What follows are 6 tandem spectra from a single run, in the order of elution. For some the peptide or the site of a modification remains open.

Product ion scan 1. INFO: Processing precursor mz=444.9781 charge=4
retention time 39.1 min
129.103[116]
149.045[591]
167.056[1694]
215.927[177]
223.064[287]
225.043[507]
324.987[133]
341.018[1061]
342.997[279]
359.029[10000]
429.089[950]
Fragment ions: none made
Leading candidate: [Acetyl]-M[Oxidation]DAKETSATDLKRPR
How sure: low
Runners-up: nothing close

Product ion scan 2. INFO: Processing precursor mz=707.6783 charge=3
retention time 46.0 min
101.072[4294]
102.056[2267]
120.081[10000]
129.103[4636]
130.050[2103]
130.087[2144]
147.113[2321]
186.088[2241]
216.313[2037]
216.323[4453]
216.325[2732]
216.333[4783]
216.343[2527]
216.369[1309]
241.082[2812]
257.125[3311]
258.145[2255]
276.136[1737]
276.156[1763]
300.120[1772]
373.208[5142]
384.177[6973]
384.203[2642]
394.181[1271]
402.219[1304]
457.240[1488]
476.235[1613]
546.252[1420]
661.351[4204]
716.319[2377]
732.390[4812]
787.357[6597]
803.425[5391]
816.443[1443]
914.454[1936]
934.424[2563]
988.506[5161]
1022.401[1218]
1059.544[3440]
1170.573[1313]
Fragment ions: y1 +K 147.113, y2 +E 276.156, y4 +AE 476.235, y6 +GK 661.351, y7 +A 732.390, y8 +A 803.425, y8++ 402.219, y10 +GQ 988.506, y11 +A 1059.544, b1 +[Acetyl]-S 130.050, b6 716.319, b7 +A 787.357, b7++ 394.181, b8 +F 934.424, y1-H2O 129.103, y1-NH3 130.087, y2-H2O 258.145, y9-NH3 914.454, y9-H2O++ 457.240, y12-NH3 1170.573, b2-H2O 241.082, a1 102.056, int(NA) 186.088, int(QAG) 257.125, int(FQ) 276.136, immonium Q 101.072, immonium F 120.081
Leading candidate: [Acetyl]-SETNKNAFQAGQAAGKAEEK
How sure: high
Runners-up: nothing close
Modifications: acetylation on the N-terminus
Theoretical neutral mass: 2120.0134 Da
Precursor mass error: -0.2 ppm
Intensity explained: 69%

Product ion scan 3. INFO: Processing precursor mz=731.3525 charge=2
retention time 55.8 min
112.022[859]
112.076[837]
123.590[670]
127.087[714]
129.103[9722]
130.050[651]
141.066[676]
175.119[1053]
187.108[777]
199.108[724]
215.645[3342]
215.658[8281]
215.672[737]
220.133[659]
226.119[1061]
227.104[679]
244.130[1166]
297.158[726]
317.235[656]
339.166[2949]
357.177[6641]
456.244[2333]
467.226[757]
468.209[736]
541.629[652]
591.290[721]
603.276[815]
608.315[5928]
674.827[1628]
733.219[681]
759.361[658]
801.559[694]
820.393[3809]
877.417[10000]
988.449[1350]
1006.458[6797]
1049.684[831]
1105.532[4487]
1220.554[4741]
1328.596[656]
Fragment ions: y1 +R 175.119, y5 608.315, y7 +PD 820.393, y8 +G 877.417, y9 +E 1006.458, y10 +V 1105.532, y11 +D 1220.554, y12++ +K 674.827, b3 +[Acetyl]-AKD 357.177, b4 +V 456.244, y5-NH3 591.290, y9-H2O 988.449, b3-H2O 339.166, int(KD) 244.130
Leading candidate: [Acetyl]-AKDVEGPDGFQTR
How sure: high
Runners-up: nothing close
Modifications: acetylation on the N-terminus
Theoretical neutral mass: 1460.6896 Da
Precursor mass error: +0.6 ppm
Intensity explained: 58%

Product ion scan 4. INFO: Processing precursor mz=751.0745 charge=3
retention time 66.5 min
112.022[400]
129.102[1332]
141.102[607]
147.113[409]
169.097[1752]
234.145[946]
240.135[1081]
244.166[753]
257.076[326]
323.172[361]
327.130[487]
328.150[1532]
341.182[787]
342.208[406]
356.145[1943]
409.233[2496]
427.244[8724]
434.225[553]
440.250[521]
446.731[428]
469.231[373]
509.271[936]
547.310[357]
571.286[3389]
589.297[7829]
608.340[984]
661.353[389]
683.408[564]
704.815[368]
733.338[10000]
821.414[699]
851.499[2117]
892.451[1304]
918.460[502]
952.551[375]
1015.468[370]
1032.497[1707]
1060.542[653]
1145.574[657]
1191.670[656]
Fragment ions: y1 +K 147.113, y2 +P 244.166, y7 683.408, y7++ 342.208, y9 +PA 851.499, y10 +T 952.551, y13 +PAA 1191.670, b10 821.414, b11 +A 892.451, b13 +PA 1060.542, y1-H2O 129.102
Leading candidate: GPGGDVAPVAAPAPAATPAPTAAVPK
How sure: fairly high
Runners-up: nothing close
Modifications: none
Theoretical neutral mass: 2250.2008 Da
Precursor mass error: +0.4 ppm
Intensity explained: 15%

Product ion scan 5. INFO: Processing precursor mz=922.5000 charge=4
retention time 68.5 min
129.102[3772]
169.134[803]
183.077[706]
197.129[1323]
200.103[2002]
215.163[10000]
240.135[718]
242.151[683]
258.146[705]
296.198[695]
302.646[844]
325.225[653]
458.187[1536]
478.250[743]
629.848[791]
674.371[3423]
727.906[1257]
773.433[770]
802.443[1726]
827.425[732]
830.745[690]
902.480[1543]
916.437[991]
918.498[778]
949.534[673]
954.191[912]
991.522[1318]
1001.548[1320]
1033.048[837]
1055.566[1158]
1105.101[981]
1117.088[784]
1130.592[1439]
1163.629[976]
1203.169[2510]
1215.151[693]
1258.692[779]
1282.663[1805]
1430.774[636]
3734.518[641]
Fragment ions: y4 478.250, y6 +PV 674.371, y7 +V 773.433, y8 +E 902.480, y9 +V 1001.548, y10 +E 1130.592, y11 +K 1258.692, y11++ 629.848, y13++ +PV 727.906, y18++ 991.522, y19++ +K 1055.566, y20++ +V 1105.101, y22++ +PV 1203.169, y22+++ 802.443, y27++ 1430.774, y27+++ 954.191, b2 +AQ 200.103, b4 +EE 458.187, b7 +IQK 827.425, b12 1282.663, b19++ 1033.048, b21++ +PA 1117.088, b23++ +PV 1215.151, y1-H2O 129.102, y2-H2O 258.146, b2-NH3 183.077, int(VP-CO) 169.134, int(VP) 197.129, int(IQ) 242.151, int(VPV) 296.198, int(PVK) 325.225
Leading candidate: AQEEIQKPTASVPVVKEETPAPVKEVEVPVTTEK
How sure: fairly high
Runners-up: nothing close
Modifications: none
Theoretical neutral mass: 3685.9666 Da
Precursor mass error: +1.2 ppm
Intensity explained: 71%

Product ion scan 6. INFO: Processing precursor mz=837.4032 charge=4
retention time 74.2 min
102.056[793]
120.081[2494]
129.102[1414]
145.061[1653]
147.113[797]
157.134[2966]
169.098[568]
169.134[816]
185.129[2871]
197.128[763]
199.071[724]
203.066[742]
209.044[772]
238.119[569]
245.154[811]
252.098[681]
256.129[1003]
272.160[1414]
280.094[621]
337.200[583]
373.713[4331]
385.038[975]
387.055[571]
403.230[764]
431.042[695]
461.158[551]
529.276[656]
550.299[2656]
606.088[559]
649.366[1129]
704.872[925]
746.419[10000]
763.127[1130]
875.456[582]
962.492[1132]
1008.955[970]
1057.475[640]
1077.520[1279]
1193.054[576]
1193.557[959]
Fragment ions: y1 +K 147.113, y4 +NAA 403.230, y5 +F 550.299, y6 +V 649.366, y7 +P 746.419, y7++ 373.713, y8 +E 875.456, y9 +S 962.492, y10 +D 1077.520, b2 +LA 185.129, b3 +S 272.160, b23++ 1193.054, y1-H2O 129.102, a2 157.134, int(SG) 145.061, int(PA) 169.098, int(PV-CO) 169.134, int(PV) 197.128, int(DS) 203.066, int(ASP-H2O) 238.119, int(ASP) 256.129, int(PVFNA) 529.276, immonium E 102.056, immonium F 120.081, b23++ iso1 1193.557
Leading candidate: LASPAFSEASKKAQEAM[Oxidation]QSSGFDSEPVFNAAK
How sure: fairly high
Runners-up: nothing close
Modifications: oxidation on M17
Theoretical neutral mass: 3345.5823 Da
Precursor mass error: +0.4 ppm
Intensity explained: 79%

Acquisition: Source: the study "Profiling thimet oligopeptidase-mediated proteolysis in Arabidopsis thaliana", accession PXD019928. The sample was obtained from Arabidopsis thaliana. Leaves ground in liquid N2, extracted with 10% TCA in acetone; peptides isolated by SCX SPE, desalted on C18; nanoLC on HSS T3 C18, 5-40% acetonitrile gradient; Q Exactive HF-X positive mode, top-20 DDA HCD. Protease used: trypsin. MS used: Q Exactive HF-X.